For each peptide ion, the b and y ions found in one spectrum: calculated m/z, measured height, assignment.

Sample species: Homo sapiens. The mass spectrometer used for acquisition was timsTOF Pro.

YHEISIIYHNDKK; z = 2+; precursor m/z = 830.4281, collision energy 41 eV
301.130 89 b2
390.235 37 y3
430.172 71 b3
504.278 32 y4
543.256 41 b4
630.288 28 b5
641.337 59 y5
743.372 46 b6
804.400 58 y6
856.456 72 b7
917.484 61 y7
1019.520 44 b8
1030.568 33 y8
1117.600 35 y9
1230.684 100 y10
1359.727 35 y11

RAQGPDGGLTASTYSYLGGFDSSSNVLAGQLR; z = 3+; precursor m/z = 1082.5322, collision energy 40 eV
288.203 50 y2
416.262 44 y3
473.283 59 y4
544.320 33 y5
606.802 53 b13^2+
625.305 27 b6
657.404 47 y6
688.334 34 b14^2+
731.850 50 b15^2+
739.348 25 b8
754.379 88 y15^2+
756.473 34 y7
810.921 40 y16^2+
813.381 38 b16^2+
869.923 100 b17^2+
870.516 28 y8
898.434 35 b18^2+
926.945 29 b19^2+
957.548 13 y9
1000.479 36 b20^2+
1017.500 12 y19^2+
1024.517 34 b11
1044.580 40 y10
1057.993 26 b21^2+
1101.509 34 b22^2+
1111.540 42 y21^2+
1131.612 26 y11
1147.058 37 y22^2+
1246.639 24 y12
1295.096 41 b26^2+
1311.146 40 y26^2+
1351.638 27 b27^2+
1375.660 17 b14
1387.157 15 b28^2+
1393.707 24 y13
1445.696 19 y29^2+
1450.729 26 y14
1462.692 33 b15
1507.750 31 y15
1509.726 26 y30^2+
1536.239 48 b31^2+

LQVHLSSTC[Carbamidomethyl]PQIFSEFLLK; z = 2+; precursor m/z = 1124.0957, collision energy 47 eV
591.361 80 b5
678.393 100 b6
765.425 67 b7
866.473 95 b8
883.492 29 y7
1026.504 25 b9
1123.556 45 b10
1124.635 69 y9
1656.830 34 y14

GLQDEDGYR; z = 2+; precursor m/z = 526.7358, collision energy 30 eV
299.171 25 b3
338.182 21 y2
395.204 25 y3
510.231 20 y4
639.273 22 y5
754.300 100 y6
882.359 48 y7

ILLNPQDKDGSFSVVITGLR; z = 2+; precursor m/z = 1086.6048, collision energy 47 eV
288.203 67 y2
340.259 26 b3
345.224 67 y3
446.272 54 y4
454.302 40 b4
559.356 96 y5
658.425 47 y6
679.414 35 b6
757.493 41 y7
794.441 30 b7
844.525 21 y8
922.536 30 b8
991.594 26 y9
1037.563 100 b9
1078.625 36 y10
1094.584 32 b10
1135.647 87 y11
1250.674 45 y12
1378.769 51 y13
1415.717 57 b13
1493.796 40 y14
1613.853 28 b15
1621.854 29 y15

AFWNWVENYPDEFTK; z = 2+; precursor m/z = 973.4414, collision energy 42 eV
519.235 88 b4
705.314 100 b5
736.351 59 y6
933.425 23 b7
1013.457 70 y8
1047.468 30 b8
1142.500 85 y9
1241.568 56 y10
1427.648 60 y11

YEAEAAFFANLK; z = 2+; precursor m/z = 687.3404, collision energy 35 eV
293.113 65 b2
445.277 74 y4
564.230 40 b5
592.345 62 y5
739.414 65 y6
810.451 92 y7
881.488 100 y8
1010.531 48 y9
1081.568 46 y10